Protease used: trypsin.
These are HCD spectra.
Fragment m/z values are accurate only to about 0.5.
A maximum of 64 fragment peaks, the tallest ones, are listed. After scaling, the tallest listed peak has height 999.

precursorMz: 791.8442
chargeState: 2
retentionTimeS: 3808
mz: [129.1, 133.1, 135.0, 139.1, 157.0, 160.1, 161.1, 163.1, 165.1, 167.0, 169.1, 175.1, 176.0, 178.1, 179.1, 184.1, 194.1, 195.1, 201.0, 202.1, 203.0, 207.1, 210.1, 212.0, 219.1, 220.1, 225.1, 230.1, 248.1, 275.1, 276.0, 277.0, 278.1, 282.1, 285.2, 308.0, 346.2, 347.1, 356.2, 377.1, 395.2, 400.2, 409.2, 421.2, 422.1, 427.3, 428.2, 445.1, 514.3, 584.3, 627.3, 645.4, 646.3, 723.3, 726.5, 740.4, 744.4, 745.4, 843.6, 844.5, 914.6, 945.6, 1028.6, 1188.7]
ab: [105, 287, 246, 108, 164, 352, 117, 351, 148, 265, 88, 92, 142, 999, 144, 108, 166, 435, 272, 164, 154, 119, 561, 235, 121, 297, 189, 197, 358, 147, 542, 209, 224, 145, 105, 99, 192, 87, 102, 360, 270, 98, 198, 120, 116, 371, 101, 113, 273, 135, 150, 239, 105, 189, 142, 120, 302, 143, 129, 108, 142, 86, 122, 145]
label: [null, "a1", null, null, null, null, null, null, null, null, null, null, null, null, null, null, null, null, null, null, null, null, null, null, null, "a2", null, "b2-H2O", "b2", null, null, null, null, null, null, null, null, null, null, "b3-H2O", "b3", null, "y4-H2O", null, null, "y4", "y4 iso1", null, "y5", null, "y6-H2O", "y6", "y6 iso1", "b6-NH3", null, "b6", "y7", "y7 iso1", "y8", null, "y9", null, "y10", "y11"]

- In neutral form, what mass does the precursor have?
  1581.674 Da, found by subtracting 1.00728 from the m/z and multiplying the difference by 2.

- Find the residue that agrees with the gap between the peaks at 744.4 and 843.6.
  The gap amounts to 99.2; the matching residue is valine (V) at residue mass 99.1.

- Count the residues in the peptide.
  A total of 14 residues.

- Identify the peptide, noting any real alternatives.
  C[Carbamidomethyl]SFC[Carbamidomethyl]NAVVMSHGTL, 99%